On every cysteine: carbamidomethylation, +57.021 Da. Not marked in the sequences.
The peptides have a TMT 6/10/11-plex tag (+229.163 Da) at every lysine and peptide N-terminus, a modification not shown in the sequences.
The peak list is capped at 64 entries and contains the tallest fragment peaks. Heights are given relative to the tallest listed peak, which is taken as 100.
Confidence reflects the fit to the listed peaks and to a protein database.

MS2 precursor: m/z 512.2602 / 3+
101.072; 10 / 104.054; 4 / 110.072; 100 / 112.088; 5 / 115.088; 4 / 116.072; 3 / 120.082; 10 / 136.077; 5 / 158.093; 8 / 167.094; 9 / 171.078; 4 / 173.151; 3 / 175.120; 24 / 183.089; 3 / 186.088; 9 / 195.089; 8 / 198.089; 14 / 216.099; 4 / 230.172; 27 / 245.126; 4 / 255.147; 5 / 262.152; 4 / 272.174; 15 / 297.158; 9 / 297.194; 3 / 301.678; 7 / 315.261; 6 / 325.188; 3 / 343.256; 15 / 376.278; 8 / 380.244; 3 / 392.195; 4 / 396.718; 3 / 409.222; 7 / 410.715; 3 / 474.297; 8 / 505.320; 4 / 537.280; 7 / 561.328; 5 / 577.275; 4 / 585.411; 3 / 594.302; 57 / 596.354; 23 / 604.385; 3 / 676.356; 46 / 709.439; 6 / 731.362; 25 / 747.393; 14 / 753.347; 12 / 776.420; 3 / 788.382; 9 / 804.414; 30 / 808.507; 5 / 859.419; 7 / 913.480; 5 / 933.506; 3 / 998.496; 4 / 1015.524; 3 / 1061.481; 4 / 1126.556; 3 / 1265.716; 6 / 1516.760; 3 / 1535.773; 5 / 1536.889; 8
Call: LMSDAGHGQFSR, very high
Modified residues: only the fixed ones
Precursor error: +1.7 ppm
Share of listed intensity explained: 72%
Cleavages seen: 11 of 11
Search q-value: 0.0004
Taxon: Cupriavidus necator
Precursor neutral mass: 1533.759 Da
Order not fixed by the main ion series: none
Identified fragments:
101.072; 10 imm Q / 104.054; 4 imm M / 110.072; 100 imm H / 112.088; 5 imm R-NH3 / 115.088; 4 ? / 116.072; 3 ? / 120.082; 10 imm F / 136.077; 5 ? / 158.093; 8 y(1)-NH3 / 167.094; 9 int GH-CO / 171.078; 4 ? / 173.151; 3 ? / 175.120; 24 y(1) / 183.089; 3 ? / 186.088; 9 int GQ / 195.089; 8 int GH / 198.089; 14 ? / 216.099; 4 ? / 230.172; 27 intact tag / 245.126; 4 y(2)-NH3 / 255.147; 5 ? / 262.152; 4 y(2) / 272.174; 15 ? / 297.158; 9 ? / 297.194; 3 ? / 301.678; 7 ? / 315.261; 6 a(1) / 325.188; 3 ? / 343.256; 15 b(1) / 376.278; 8 ? / 380.244; 3 ? / 392.195; 4 y(3)-NH3 / 396.718; 3 ? / 409.222; 7 y(3) / 410.715; 3 ? / 474.297; 8 b(2) / 505.320; 4 ? / 537.280; 7 y(4) / 561.328; 5 b(3) / 577.275; 4 y(5)-NH3 / 585.411; 3 ? / 594.302; 57 y(5) / 596.354; 23 ? / 604.385; 3 ? / 676.356; 46 b(4) / 709.439; 6 ? / 731.362; 25 y(6) / 747.393; 14 b(5) / 753.347; 12 ? / 776.420; 3 a(6) / 788.382; 9 y(7) / 804.414; 30 b(6) / 808.507; 5 ? / 859.419; 7 y(8) / 913.480; 5 ? / 933.506; 3 ? / 998.496; 4 b(8) / 1015.524; 3 ? / 1061.481; 4 y(10) / 1126.556; 3 b(9) / 1265.716; 6 ? / 1516.760; 3 ? / 1535.773; 5 ? / 1536.889; 8 ?

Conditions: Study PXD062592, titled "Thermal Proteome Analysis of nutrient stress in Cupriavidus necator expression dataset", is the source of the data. The sample was prepared from Cupriavidus necator H16. Conditions of this sample: strain: H16; material: cells. Digestion protease: trypsin. Instrument = Q Exactive. Peaks come from MaxQuant's processed lists, in which most multiply charged fragments are given as 1+.